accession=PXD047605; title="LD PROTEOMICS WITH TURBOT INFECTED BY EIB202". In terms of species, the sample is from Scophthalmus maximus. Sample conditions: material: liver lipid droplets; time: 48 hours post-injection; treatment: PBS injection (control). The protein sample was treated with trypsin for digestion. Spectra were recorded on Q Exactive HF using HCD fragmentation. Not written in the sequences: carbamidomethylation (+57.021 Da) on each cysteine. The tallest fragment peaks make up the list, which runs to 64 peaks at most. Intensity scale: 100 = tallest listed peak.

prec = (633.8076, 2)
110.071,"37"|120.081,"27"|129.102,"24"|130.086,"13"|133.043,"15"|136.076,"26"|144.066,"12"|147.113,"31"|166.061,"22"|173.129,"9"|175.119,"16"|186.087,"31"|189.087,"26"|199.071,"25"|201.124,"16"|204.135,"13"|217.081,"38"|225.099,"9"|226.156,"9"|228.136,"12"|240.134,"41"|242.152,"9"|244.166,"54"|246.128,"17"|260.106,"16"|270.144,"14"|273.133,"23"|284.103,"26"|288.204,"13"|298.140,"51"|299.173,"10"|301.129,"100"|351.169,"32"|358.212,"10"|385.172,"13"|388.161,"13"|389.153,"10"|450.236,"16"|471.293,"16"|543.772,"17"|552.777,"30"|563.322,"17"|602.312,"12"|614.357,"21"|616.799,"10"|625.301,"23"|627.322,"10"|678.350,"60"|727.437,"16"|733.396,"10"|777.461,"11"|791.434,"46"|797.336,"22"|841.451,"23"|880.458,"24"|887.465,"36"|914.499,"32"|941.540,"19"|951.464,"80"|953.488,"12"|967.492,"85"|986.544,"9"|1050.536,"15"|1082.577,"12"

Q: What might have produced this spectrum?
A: DTVCIDLVM(ox)GK, probability 99%

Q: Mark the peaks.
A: 951.464 -> y8, 678.350 -> y6, 298.140 -> b3-H2O, 791.434 -> y7, 217.081 -> b2, 887.465 -> y8-CH4SO, 351.169 -> y3, 147.113 -> y1, 189.087 -> a2, 199.071 -> b2-H2O, 129.102 -> y1-H2O, 563.322 -> y5, 727.437 -> y7-CH4SO, 450.236 -> y4, 1050.536 -> y9, 133.043 -> C(cam) immonium, 130.086 -> y1-NH3, 204.135 -> y2

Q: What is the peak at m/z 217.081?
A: The peak at m/z 217.081 is the ion b2, which here means the first 2 residues (DT), charge 1+.

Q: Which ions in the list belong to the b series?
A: b2.